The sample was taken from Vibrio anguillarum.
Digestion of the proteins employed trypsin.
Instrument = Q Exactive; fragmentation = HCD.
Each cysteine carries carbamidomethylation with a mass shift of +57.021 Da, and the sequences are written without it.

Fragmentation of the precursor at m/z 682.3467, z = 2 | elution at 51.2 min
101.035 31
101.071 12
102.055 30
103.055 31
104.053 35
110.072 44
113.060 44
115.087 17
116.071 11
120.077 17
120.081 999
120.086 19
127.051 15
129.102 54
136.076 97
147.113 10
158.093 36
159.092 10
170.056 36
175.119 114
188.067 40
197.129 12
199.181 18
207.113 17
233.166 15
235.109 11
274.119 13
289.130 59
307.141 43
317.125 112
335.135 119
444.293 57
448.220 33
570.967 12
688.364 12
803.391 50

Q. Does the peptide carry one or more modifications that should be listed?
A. Yes. Modification list: carbamylation on the N-terminus.

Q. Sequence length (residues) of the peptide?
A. A total of 12 residues.

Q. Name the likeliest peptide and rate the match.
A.
* (carb)-GSFLIDEDGLVR, 0.85

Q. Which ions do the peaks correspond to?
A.
mz,ion
175.119,y1
444.293,y4
688.364,y6
803.391,y7
101.035,b1
188.067,b2
335.135,b3
448.220,b4
158.093,y1-NH3
170.056,b2-H2O
317.125,b3-H2O
307.141,a3
207.113,internal-SF-CO
235.109,internal-SF
102.055,imm(E)
120.081,imm(F)

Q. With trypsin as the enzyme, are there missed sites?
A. Count: 0.

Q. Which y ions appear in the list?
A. y1, y4, y6 and y7.